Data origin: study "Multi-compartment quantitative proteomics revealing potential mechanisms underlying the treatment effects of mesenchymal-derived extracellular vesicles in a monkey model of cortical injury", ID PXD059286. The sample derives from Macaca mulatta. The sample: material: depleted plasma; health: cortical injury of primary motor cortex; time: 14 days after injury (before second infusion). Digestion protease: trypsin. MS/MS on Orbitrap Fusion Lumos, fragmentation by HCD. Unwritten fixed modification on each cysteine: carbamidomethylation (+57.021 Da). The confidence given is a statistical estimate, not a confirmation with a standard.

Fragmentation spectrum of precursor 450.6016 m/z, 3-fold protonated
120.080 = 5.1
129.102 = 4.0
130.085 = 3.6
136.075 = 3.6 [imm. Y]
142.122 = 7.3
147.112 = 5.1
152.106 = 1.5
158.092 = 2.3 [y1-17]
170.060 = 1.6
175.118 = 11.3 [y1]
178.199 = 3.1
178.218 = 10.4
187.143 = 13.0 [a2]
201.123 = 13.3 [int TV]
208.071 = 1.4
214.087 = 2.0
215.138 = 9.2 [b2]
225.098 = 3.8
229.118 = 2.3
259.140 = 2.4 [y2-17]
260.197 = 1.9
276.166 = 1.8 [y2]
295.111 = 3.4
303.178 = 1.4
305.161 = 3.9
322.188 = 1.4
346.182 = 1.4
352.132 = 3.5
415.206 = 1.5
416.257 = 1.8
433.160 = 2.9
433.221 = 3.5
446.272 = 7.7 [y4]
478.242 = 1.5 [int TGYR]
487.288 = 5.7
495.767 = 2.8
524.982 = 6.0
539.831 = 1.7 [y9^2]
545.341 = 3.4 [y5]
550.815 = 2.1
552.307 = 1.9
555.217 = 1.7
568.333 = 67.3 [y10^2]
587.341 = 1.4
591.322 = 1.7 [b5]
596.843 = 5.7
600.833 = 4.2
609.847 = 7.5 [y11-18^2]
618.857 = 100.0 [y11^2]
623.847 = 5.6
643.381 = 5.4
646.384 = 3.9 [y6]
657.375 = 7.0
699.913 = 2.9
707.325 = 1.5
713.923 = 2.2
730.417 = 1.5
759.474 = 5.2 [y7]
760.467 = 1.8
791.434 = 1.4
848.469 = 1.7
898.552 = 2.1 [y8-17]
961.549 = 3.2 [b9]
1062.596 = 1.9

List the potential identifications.
ITGYRLTVGLTR
P(correct): 0.99

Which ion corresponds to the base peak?
What appears at m/z 618.857 is y11^2, namely the last 11 residues (TGYRLTVGLTR), charge 2+.

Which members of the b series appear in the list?
b2, b5 and b9.

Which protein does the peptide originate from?
Fibronectin (FN1, G7N8U7), residues 1024 to 1035.

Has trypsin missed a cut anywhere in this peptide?
The sequence shows 1: after R5.